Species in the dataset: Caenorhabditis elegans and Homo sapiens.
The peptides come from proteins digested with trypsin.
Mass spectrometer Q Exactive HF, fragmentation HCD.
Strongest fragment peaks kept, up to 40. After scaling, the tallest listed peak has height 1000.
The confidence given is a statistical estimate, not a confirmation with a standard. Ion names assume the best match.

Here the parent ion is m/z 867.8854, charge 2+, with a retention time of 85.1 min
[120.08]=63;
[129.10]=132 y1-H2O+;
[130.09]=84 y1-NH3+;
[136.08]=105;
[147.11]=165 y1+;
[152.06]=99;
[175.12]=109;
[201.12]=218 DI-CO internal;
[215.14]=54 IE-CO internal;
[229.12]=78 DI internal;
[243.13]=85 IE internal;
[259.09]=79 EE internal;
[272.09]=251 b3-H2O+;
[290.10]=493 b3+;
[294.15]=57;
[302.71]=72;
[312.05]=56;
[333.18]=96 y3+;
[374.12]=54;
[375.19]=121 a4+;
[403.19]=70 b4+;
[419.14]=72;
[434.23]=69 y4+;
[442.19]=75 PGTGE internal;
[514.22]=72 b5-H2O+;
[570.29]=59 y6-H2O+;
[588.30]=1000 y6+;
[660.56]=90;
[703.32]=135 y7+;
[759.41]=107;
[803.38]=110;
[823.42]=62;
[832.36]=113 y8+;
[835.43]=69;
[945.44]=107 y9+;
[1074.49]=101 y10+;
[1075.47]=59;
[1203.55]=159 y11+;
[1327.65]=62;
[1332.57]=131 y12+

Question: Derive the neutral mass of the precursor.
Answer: 1733.756 Da; that is (m/z − 1.00728) times 2.

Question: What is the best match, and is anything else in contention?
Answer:
1. SSDIEEELEDPGTGEK, probability 99%

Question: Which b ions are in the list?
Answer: b3 and b4.

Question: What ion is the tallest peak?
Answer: m/z 588.30 is assigned as y6+, that is, the last 6 residues (PGTGEK), charge 1+.

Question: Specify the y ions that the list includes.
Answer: y1, y3, y4, y6, y7, y8, y9, y10, y11 and y12.